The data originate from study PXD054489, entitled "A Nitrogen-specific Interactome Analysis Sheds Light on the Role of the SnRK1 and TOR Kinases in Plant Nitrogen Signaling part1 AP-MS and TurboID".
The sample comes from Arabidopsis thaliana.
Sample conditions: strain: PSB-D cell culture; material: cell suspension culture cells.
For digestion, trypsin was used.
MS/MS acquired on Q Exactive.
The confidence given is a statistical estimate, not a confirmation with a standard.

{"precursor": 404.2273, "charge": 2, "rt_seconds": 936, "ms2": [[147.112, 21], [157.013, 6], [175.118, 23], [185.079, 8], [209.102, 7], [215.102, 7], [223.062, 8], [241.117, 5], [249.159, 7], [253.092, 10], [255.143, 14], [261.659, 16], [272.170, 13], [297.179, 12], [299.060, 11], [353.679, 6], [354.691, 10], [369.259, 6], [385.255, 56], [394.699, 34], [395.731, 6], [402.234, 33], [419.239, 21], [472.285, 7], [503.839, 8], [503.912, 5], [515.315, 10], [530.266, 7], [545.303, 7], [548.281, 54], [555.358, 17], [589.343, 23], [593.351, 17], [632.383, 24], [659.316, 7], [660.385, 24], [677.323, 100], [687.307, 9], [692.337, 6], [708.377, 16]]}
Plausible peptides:
* VDAHPIR, 70%
* VDAHPLR, 25%
Mass alone cannot separate the I and L versions.
Observed mass: 806.440 Da
Identified fragments, assuming the first: [(385.255, "y3"), (175.118, "y1"), (419.239, "int AHPI"), (593.351, "y5"), (708.377, "y6"), (261.659, "y4²⁺"), (297.179, "y5²⁺"), (354.691, "y6²⁺"), (215.102, "b2")]